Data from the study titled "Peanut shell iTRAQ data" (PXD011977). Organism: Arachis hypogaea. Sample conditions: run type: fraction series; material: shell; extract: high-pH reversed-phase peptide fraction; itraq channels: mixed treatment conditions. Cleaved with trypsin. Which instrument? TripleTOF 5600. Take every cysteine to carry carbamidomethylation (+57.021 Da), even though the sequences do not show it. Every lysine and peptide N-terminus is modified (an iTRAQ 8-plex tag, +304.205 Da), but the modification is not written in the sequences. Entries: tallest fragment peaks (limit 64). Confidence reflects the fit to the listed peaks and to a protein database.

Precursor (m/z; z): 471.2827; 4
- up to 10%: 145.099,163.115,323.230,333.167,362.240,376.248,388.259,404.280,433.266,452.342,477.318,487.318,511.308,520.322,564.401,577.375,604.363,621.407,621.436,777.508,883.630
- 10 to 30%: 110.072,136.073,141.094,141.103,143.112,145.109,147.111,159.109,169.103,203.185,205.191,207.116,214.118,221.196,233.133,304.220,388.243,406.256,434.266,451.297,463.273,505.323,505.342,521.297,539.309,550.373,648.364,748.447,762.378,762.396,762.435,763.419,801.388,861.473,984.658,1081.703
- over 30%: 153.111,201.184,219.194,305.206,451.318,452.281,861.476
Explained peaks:
* 451.318 = y1 +K
* 564.401 = y2 +L
* 406.256 = b1 +T
* 463.273 = b2 +G
* 648.364 = b4 +GQ
* 762.396 = b5 +N
* 861.473 = b6 +V
Proposed peptides:
- TGGQNVVLSTGLK, confident
Calculated monoisotopic mass: 1881.1145 Da; Mass error: -6.8 ppm; Explained intensity: 19%; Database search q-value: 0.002; Neutral mass: 1881.102 Da; Residues the ladder does not order: G3-Q4, V7-G11